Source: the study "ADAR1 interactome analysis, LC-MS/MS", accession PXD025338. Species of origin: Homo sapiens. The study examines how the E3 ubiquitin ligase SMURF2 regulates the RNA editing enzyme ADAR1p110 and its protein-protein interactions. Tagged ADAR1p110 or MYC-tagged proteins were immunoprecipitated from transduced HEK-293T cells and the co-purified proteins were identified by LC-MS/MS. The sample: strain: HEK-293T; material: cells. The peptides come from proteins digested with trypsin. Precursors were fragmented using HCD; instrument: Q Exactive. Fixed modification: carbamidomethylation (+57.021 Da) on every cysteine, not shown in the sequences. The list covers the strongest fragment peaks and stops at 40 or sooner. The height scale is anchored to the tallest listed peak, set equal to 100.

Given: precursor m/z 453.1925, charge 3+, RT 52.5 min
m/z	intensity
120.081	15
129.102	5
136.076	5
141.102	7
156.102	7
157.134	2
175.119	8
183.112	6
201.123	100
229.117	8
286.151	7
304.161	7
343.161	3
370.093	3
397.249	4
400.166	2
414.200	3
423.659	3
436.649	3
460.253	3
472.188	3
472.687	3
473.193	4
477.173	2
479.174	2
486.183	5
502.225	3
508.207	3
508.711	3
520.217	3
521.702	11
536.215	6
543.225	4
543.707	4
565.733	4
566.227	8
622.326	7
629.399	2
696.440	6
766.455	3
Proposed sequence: DINAVLIDM(ox)ER and an iron(III) ion in place of three protons (+52.911 Da), position not fixed by the fragments
Certainty: 0.90
Other contenders: none
Protein: Double-stranded RNA-specific adenosine deaminase (ADAR, P55265)
Location: 329-339
Precursor neutral mass: 1356.556 Da
Fragment annotation: 175.119: y1 | 201.123: a2 | 229.117: b2 | 286.151: y2-H2O | 304.161: y2 | 343.161: b3 | 414.200: b4 | 472.687: y7^2 | 508.207: y8^2 | 508.711: y8^2 13C